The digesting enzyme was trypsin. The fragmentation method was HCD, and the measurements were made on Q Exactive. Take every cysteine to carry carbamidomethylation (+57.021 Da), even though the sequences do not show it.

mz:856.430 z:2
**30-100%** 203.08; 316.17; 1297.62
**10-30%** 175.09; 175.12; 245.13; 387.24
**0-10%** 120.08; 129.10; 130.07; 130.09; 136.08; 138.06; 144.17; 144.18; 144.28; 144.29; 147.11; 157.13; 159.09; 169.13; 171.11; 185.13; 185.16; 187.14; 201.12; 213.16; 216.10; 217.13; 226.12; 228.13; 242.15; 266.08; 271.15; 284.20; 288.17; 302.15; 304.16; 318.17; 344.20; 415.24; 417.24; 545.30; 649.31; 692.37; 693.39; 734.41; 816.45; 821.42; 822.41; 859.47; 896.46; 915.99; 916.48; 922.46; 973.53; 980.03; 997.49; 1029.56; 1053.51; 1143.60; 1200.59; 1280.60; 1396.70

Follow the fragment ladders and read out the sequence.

The precursor is at m/z 856.430, its charge is 2+, and its neutral mass is 1710.845 Da.

Here is the y series, read from the C-terminus and starting from water plus a proton (19.018):
y1 175.12: +156.10 = R
y2 304.16: +129.04 = E
y3 417.24: +113.08 = L/I
y4 545.30: +128.06 = Q
y5 692.37: +147.07 = F
y6 821.42: +129.05 = E
y7 922.46: +101.04 = T
y8 1053.51: +131.05 = M
y9 1200.59: +147.08 = F
y10 1297.62: +97.03 = P
y11 1396.70: +99.08 = V
Whole peptide (MH+) minus the last y ion: 315.15 = a gap (residues unknown)

b series read N-terminus first; origin at a proton (1.007):
b2 203.08: +202.07 = possibly A + M, or D + S
b3 316.17: +113.09 = L/I
b4 415.24: +99.07 = V

What the steps support is [202.07 Da]LVPFMTEFQLER; they leave the rest open. L stands for leucine or isoleucine, which have the same mass.

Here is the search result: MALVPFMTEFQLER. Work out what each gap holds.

The gap of 202.07 is MA, calculated 202.078.
The peptide's calculated mass is 1710.847 Da.

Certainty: very strong
Interpreted peaks: 120.08 imm(F) | 157.13 int(AL-CO) | 175.09 a2 | 175.12 y1 | 185.13 int(AL) | 185.16 int(LV-CO) | 203.08 b2 | 213.16 int(LV) | 217.13 int(PF-CO) | 242.15 int(QL) | 245.13 int(PF) | 284.20 int(ALV) | 288.17 a3 | 304.16 y2 | 316.17 b3 | 344.20 int(VPF) | 387.24 a4 | 415.24 b4 | 417.24 y3 | 545.30 y4 | 649.31 y10++ | 692.37 y5 | 821.42 y6 | 922.46 y7 | 1053.51 y8 | 1200.59 y9 | 1280.60 y10-NH3 | 1297.62 y10 | 1396.70 y11